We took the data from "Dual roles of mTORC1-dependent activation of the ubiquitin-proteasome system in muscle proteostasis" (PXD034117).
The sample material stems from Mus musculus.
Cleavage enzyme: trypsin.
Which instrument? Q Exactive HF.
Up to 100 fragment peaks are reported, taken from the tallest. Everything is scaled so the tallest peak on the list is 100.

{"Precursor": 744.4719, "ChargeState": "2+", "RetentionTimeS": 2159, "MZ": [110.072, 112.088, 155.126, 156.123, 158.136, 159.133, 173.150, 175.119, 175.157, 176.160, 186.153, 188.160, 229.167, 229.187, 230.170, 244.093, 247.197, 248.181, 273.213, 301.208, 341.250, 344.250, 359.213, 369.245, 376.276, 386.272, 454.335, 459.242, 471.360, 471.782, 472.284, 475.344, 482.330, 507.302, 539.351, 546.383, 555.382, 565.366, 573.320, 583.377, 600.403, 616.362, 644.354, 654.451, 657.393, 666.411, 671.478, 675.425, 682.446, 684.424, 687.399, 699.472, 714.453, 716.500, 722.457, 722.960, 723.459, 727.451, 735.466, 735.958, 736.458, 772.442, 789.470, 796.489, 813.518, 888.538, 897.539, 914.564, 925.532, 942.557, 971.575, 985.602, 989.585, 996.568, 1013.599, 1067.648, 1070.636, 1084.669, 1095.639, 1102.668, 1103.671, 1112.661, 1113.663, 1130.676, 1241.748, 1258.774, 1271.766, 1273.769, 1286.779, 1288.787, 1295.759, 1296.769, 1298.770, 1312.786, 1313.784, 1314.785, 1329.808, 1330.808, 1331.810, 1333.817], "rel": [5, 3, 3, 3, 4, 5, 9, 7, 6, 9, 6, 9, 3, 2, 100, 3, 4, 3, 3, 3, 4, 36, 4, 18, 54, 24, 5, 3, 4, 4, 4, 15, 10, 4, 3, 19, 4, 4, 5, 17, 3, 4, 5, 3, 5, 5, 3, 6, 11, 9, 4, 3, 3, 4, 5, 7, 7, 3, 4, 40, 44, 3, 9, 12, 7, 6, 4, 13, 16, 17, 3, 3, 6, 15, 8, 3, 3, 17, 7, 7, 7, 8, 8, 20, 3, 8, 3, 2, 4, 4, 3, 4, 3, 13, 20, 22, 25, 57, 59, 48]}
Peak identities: y1 376.276, y2 475.344, y3 546.383, y4 675.425, y5 789.470, y6 888.538, y7 989.585, y8 1102.668, b1 386.272, b3 600.403, b4 699.472, b5 813.518, b6 942.557, b6^2+ 471.782, b7 1013.599, b7^2+ 507.302, b8 1112.661, y5-NH3 772.442, y7-H2O 971.575, b2-NH3 482.330, b3-NH3 583.377, b4-NH3 682.446, b5-NH3 796.489, b6-NH3 925.532, b7-NH3 996.568, b8-NH3 1095.639, a2 471.360, a4 671.478, a6 914.564, a7 985.602, a8 1084.669, precursor-H2O^2+ 735.466, precursor-NH3^2+ 735.958, imm. R-NH3 112.088, whole tag 230.170, b6^2+ isotope 472.284, precursor-NH3^2+ isotope 736.458, y8 isotope 1103.671, b8 isotope 1113.663
Rank 1: (tmt)-RLTVNEAVK(tmt)
Confidence: 0.99
Lower-ranked matches: n/a
Modified residues: a TMT 6/10/11-plex tag on the N-terminus and a TMT 6/10/11-plex tag on K9
Elemental formula: C60[13C]8H120N16[15N]2O18
Calculated mass: 1486.9237 Da
Precursor mass error: +3.7 ppm
Explained intensity: 50%
Bond coverage: 8 of 8
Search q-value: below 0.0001
Source protein: Plectin (Plec, Q9QXS1)
Protein's organism: Mus musculus
Measured neutral mass: 1486.929 Da
Order taken from the database: none